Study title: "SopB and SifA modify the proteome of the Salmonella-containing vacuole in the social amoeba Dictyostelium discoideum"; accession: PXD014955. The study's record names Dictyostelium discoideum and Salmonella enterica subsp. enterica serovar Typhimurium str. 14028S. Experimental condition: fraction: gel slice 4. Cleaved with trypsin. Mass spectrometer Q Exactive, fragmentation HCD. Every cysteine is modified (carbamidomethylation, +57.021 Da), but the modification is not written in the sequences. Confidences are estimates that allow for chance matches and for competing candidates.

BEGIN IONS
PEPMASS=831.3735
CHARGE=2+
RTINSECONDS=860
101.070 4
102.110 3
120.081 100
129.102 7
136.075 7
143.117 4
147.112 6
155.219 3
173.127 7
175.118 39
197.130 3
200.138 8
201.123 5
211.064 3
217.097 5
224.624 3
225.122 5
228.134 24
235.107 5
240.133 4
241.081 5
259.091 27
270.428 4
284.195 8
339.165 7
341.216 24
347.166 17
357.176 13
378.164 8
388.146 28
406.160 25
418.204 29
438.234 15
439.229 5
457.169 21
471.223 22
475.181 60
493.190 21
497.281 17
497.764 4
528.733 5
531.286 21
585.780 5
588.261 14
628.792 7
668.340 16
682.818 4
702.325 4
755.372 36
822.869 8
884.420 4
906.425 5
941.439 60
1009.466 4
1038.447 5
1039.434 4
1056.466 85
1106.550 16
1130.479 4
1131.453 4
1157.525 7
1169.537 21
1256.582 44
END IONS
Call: (fo)-ETFSIDGESHLAGDR (80%); or ET(fo)FSIDGESHLAGDR (10%)
Same sequence; the site is what is uncertain.
Source protein: Major vault protein alpha (mvpA, P34118)
Species: Dictyostelium discoideum
Observed mass: 1660.732 Da
Assignments under the best match: imm(F) at 120.081, internal-SI-CO at 173.127, y1+ at 175.118, internal-SI at 201.123, internal-FS-H2O at 217.097, internal-FS at 235.107, b2-H2O+ at 241.081, b2+ at 259.091, y3+ at 347.166, internal-LAGD at 357.176, a3+ at 378.164, b3-H2O+ at 388.146, b3+ at 406.160, y4+ at 418.204, y9++ at 471.223, b4-H2O+ at 475.181, b4+ at 493.190, y10++ at 528.733, y5+ at 531.286, b5-H2O+ at 588.261, y12++ at 628.792, y6+ at 668.340, y13++ at 702.325, y7+ at 755.372, y8+ at 884.420, y9+ at 941.439, y10-H2O+ at 1038.447, y10-NH3+ at 1039.434, y10+ at 1056.466, b10+ at 1131.453, y11+ at 1169.537, y12+ at 1256.582